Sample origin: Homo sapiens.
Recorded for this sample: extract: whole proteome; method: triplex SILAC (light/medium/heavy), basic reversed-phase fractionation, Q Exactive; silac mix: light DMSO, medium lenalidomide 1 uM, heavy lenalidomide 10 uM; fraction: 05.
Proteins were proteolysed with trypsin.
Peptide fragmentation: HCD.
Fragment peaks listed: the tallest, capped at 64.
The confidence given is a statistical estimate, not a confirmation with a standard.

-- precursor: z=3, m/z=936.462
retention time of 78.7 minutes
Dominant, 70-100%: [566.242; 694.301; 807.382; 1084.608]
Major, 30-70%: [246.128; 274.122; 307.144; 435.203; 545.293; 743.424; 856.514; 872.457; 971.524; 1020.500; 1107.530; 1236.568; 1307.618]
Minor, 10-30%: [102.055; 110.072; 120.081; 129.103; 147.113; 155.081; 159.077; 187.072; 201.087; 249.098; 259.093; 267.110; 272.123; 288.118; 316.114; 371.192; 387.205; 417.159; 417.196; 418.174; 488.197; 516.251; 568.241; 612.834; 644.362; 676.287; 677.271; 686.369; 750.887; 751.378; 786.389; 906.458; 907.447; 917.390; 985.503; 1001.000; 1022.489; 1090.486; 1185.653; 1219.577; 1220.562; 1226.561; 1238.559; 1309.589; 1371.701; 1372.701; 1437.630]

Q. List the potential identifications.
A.
1) C[Carbamidomethyl]LLEKVEVITGEEAESNVLQMQC[Carbamidomethyl]K (confident)

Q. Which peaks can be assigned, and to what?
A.
- y1+, 147.113
- y2+, 307.144
- y3+, 435.203
- y4+, 566.242
- y5+, 694.301
- y6+, 807.382
- y7+, 906.458
- y8+, 1020.500
- y9+, 1107.530
- y10+, 1236.568
- y11+, 1307.618
- b2+, 274.122
- b3+, 387.205
- b4+, 516.251
- b6+, 743.424
- b7+, 872.457
- b8+, 971.524
- b9+, 1084.608
- b10+, 1185.653
- b12+, 1371.701
- b12++, 686.369
- b13++, 750.887
- b18++, 1001.000
- y1-H2O+, 129.103
- y3-NH3+, 418.174
- y5-NH3+, 677.271
- y9-NH3+, 1090.486
- b11-H2O++, 612.834
- a2+, 246.128
- int(TG), 159.077
- int(GE), 187.072
- int(EA), 201.087
- int(EE), 259.093
- int(TGE), 288.118
- int(GEE), 316.114
- int(TGEE), 417.159
- immonium E, 102.055
- b12+ isotope, 1372.701